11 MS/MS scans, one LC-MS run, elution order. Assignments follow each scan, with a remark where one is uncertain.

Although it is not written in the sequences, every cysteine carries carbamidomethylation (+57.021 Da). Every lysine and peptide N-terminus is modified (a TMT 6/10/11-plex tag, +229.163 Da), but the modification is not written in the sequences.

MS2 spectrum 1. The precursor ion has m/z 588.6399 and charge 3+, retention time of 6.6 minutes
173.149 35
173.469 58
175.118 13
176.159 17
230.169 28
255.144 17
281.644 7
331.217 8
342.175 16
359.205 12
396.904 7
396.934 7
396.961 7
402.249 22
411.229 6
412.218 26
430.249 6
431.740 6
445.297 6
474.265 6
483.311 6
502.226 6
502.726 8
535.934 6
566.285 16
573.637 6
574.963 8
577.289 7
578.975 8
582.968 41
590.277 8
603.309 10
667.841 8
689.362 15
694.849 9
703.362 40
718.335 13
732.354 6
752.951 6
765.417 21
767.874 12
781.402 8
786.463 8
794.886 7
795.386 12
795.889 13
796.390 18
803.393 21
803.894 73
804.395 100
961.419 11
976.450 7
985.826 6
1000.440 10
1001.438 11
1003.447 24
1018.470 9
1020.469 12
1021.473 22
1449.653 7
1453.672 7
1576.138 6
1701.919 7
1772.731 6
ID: EACQNESKPSR, probability 0.70
Precursor neutral mass: 1762.898 Da
Peak identities: 175.12 y1 | 230.17 tag ion | 331.22 a1 | 342.18 y3-NH3 | 359.21 y3 | 402.25 y5++ | 430.25 b2 | 582.97 prec-NH3+++ | 590.28 b3 | 667.84 y9++ | 694.85 b8-NH3++ | 703.36 b8++ | 718.34 b4 | 786.46 y5-NH3 | 961.42 b6

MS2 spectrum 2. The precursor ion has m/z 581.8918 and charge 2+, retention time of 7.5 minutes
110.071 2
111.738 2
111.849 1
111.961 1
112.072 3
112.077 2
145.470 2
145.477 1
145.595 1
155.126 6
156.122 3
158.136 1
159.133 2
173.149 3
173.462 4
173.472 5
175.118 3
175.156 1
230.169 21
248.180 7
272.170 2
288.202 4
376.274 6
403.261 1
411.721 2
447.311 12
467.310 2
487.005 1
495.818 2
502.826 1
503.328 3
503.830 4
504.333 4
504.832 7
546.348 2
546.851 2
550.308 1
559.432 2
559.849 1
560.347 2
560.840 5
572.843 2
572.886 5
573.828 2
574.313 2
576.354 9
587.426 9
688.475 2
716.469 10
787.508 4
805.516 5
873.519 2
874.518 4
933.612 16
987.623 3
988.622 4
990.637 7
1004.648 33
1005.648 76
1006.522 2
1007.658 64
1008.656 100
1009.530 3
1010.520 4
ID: unassigned
Precursor neutral mass: 1161.769 Da

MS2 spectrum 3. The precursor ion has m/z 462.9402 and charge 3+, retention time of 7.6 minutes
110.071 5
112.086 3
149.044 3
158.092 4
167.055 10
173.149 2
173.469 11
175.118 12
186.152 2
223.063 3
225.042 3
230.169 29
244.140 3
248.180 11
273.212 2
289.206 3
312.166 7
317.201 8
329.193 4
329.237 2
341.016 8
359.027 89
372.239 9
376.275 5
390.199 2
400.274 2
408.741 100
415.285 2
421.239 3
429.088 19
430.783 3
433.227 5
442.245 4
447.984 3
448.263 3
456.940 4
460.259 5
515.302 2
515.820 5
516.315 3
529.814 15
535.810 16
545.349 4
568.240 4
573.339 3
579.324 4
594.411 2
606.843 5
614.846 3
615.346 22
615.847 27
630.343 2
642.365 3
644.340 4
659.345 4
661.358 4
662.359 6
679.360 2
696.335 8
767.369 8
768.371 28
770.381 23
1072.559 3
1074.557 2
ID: SPTEGKPGR, probability 0.60
Precursor neutral mass: 1385.799 Da
Peak identities: 112.09 R-NH3 immonium | 158.09 y1-NH3 | 175.12 y1 | 230.17 tag ion | 289.21 a1 | 312.17 y3-NH3 | 317.20 b1 | 329.19 y3 | 372.24 y5++ | 456.94 prec-H2O+++ | 515.30 b3 | 529.81 b6++ | 535.81 y8++ | 644.34 b4

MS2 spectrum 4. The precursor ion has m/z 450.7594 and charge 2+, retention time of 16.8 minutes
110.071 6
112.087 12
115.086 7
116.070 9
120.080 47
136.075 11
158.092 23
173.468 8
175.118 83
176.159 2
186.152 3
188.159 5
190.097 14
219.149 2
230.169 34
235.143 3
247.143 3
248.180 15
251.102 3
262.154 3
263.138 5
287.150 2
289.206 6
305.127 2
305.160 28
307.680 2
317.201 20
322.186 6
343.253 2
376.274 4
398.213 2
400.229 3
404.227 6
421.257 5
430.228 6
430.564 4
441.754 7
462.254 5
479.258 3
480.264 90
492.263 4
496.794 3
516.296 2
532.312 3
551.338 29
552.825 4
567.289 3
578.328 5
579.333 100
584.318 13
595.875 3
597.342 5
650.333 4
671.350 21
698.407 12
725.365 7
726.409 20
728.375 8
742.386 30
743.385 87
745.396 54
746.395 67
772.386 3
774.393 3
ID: not identified
Precursor neutral mass: 899.504 Da

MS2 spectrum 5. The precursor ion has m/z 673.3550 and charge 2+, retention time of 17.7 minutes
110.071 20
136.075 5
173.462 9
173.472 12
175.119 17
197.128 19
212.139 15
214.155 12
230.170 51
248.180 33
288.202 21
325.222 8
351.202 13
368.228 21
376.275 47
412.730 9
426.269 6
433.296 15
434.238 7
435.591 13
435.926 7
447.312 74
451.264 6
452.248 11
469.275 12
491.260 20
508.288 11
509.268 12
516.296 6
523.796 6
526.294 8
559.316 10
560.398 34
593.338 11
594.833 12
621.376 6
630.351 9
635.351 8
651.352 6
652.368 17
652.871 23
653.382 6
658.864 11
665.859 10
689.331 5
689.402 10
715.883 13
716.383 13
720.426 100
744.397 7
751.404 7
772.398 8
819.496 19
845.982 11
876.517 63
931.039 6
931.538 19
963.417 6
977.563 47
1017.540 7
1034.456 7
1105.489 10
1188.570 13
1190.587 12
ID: GWEAQQLER, probability 0.30
Precursor neutral mass: 1344.695 Da
Peak identities: 175.12 y1 | 230.17 tag ion | 744.40 y6

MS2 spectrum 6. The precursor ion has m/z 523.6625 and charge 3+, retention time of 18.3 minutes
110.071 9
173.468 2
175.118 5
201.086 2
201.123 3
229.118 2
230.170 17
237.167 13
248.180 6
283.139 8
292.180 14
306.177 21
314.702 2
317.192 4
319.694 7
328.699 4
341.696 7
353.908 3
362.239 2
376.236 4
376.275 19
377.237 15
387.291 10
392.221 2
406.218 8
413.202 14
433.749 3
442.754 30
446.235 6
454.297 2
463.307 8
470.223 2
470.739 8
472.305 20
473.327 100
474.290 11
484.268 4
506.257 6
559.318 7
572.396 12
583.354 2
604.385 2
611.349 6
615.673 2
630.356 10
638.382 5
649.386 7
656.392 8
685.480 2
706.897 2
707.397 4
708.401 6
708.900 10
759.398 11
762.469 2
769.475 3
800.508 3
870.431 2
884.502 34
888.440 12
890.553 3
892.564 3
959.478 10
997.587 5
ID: EIVGNLQLPK, probability 0.80
Precursor neutral mass: 1567.966 Da
Peak identities: 230.17 tag ion | 237.17 y2++ | 376.28 y1 | 472.31 b2 | 473.33 y2
Likely co-fragmented peptide: FPHAEEALEAAR, 3+, precursor 523.94. Ions: 175.12 y1 | 317.19 y3 | 446.24 y4 | 474.29 b2 | 559.32 y5 | 611.35 b3 | 630.36 y6 | 759.40 y7 | 888.44 y8 | 959.48 y9

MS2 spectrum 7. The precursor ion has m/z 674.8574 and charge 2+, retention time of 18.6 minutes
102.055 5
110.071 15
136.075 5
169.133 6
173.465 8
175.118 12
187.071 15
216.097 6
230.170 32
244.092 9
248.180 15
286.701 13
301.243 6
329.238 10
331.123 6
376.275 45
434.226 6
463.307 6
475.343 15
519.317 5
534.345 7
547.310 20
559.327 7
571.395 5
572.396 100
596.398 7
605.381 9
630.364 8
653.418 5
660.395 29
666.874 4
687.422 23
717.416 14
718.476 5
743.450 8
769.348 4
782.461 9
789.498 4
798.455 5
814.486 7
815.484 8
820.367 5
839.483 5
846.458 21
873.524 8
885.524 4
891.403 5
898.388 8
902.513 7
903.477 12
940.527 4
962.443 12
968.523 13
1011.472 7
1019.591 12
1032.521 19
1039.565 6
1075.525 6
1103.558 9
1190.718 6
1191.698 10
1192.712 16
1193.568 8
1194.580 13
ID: SNEMEAALVR, probability 0.90
Error: -1.3 ppm
Share of listed intensity explained: 10%
Precursor neutral mass: 1347.700 Da
Order not fixed by the main ion series: S1-E5
Peak identities: 102.06 E immonium | 175.12 y1 | 230.17 tag ion | 820.37 b5 | 891.40 b6 | 962.44 b7 | 1075.53 b8

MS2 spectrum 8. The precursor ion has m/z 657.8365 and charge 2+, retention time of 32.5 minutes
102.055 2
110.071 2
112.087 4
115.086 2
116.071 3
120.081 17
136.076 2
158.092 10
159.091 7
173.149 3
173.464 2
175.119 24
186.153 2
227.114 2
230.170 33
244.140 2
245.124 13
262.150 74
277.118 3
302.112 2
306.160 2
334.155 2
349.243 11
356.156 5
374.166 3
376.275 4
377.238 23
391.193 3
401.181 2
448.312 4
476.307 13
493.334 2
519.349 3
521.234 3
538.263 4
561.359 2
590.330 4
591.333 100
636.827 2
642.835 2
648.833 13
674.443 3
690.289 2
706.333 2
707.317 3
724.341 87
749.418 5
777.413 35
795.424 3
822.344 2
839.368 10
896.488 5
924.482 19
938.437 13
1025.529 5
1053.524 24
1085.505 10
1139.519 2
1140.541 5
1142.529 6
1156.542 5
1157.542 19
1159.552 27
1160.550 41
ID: FVDWFESR, probability 0.99
Error: -1.7 ppm
Share of listed intensity explained: 78%
Precursor neutral mass: 1313.658 Da
Order not fixed by the main ion series: none
Peak identities: 102.06 E immonium | 112.09 R-NH3 immonium | 120.08 F immonium | 158.09 y1-NH3 | 159.09 W immonium | 175.12 y1 | 230.17 tag ion | 244.14 y2-H2O | 245.12 y2-NH3 | 262.15 y2 | 277.12 internal FE | 302.11 internal DW | 306.16 internal WF-CO | 334.16 internal WF | 349.24 a1 | 374.17 y3-NH3 | 377.24 b1 | 391.19 y3 | 401.18 internal VDW | 448.31 a2 | 476.31 b2 | 521.23 y4-NH3 | 538.26 y4 | 591.33 b3 | 648.83 prec-H2O++ | 706.33 y5-H2O | 707.32 y5-NH3 | 724.34 y5 | 749.42 a4 | 777.41 b4 | 822.34 y6-NH3 | 839.37 y6 | 896.49 a5 | 924.48 b5 | 938.44 y7 | 1025.53 a6 | 1053.52 b6

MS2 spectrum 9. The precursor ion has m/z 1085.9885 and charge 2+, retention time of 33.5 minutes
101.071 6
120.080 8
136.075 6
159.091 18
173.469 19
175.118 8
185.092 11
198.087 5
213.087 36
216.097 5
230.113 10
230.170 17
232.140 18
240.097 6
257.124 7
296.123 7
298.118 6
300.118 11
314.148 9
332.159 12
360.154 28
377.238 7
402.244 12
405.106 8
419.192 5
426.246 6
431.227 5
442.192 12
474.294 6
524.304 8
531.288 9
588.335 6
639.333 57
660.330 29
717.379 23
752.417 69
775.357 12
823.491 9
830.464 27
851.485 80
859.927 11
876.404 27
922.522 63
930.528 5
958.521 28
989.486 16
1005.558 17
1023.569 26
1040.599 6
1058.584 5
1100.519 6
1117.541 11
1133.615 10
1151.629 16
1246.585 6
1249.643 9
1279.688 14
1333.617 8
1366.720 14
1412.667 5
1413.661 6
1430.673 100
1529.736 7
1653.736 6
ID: no peptide assigned
Precursor neutral mass: 2169.962 Da
Seems to contain ions of: FFDLVATQQSPDFVPSEQLTDEEAVGR, 3+, precursor 1085.54. Ions: 175.12 y1 | 232.14 y2 | 402.24 y4 | 524.30 b2 | 531.29 y5 | 639.33 b3 | 660.33 y6 | 752.42 b4 | 775.36 y7 | 851.49 b5 | 876.40 y8 | 922.52 b6 | 989.49 y9 | 1023.57 b7 | 1151.63 b8 | 1246.59 y11 | 1279.69 b9 | 1333.62 y12 | 1366.72 b10 | 1430.67 y13 | 1529.74 y14

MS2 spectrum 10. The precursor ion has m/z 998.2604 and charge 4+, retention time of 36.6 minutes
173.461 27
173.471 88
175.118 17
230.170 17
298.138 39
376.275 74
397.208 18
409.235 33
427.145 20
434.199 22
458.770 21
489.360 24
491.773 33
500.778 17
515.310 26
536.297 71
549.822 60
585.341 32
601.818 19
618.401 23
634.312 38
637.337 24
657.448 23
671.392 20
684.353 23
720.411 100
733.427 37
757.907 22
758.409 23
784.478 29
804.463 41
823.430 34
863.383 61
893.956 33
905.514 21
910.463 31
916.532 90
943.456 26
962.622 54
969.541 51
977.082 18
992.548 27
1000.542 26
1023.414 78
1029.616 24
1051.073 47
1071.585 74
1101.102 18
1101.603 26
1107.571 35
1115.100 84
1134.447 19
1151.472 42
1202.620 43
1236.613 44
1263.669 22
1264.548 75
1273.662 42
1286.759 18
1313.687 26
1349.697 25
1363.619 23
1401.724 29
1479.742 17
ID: unidentified
Precursor neutral mass: 3989.012 Da

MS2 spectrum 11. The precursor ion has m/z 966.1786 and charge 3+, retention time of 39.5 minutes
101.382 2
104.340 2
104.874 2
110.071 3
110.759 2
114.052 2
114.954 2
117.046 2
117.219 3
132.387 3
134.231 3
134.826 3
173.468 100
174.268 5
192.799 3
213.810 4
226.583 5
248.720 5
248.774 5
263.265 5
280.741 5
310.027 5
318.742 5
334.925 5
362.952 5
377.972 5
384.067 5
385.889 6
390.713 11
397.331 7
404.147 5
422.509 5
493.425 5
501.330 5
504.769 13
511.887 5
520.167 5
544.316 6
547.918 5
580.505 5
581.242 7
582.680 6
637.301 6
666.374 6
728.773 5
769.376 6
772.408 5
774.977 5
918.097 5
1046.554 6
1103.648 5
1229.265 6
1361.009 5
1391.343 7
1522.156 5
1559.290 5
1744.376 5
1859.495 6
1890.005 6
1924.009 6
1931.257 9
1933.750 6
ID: no confident match
Precursor neutral mass: 2895.514 Da

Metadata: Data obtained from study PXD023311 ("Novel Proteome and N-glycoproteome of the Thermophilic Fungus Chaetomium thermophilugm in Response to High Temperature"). This sample is of Thermochaetoides thermophila origin. The sample: strain: CGMCC 3.17990; material: mycelium; medium: CCM medium; time: 3 days growth; temperature: 30, 50 and 55 °C mixed in one TMT set; fraction: 9. The sample was digested using trypsin. Acquisition details: instrument Q Exactive Plus, fragmentation HCD.